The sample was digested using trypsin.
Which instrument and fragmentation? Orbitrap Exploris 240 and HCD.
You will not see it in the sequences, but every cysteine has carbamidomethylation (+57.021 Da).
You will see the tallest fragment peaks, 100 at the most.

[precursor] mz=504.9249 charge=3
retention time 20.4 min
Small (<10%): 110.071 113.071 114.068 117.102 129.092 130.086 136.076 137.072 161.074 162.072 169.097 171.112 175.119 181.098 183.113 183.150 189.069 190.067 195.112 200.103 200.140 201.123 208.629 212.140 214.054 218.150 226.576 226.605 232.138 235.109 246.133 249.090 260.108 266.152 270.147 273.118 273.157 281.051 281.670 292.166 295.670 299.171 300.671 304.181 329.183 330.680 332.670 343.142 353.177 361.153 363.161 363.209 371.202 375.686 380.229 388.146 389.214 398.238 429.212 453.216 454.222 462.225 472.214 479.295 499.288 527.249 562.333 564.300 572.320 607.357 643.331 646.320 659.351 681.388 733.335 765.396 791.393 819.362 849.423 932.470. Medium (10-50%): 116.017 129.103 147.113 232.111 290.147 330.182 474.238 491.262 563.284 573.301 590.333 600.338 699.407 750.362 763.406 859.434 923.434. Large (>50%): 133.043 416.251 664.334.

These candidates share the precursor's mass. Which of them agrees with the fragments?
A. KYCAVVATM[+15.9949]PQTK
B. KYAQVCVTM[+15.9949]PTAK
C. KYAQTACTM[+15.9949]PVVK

The answer is KYAQVCVTM[+15.9949]PTAK, option B. The matched b and y ions number 3 for A, 19 for B and 5 for C.

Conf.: 99%
Peak annotations: y1-H2O (129.10) | y1-NH3 (130.09) | imm(C(cam)) (133.04) | imm(Y) (136.08) | y1 (147.11) | int. AQ (200.10) | y2-H2O (200.14) | y2-NH3 (201.12) | y4(2+) (208.63) | y2 (218.15) | int. VC-CO (232.11) | int. YA (235.11) | b4(2+) (246.13) | int. TM[+15.9949] (249.09) | int. VC (260.11) | int. PTA (270.15) | b2 (292.17) | b5(2+) (295.67) | int. AQV (299.17) | y6-CH4SO(2+) (300.67) | y6(2+) (332.67) | int. CVT-H2O (343.14) | int. CVT (361.15) | b3 (363.21) | b6(2+) (375.69) | y4-H2O (398.24) | y4 (416.25) | y8-H2O(2+) (453.22) | y8(2+) (462.23) | b4-NH3 (474.24) | b4 (491.26) | y5-CH4SO (499.29) | a5 (562.33) | y5 (563.28) | b5-H2O (572.32) | b5-NH3 (573.30) | b5 (590.33) | y6-CH4SO (600.34) | y6-H2O (646.32) | y6 (664.33) | y7-CH4SO (699.41) | b6-NH3 (733.34) | b6 (750.36) | y7 (763.41) | b7 (849.42) | y8-CH4SO (859.43) | y8 (923.43) | b8-H2O (932.47)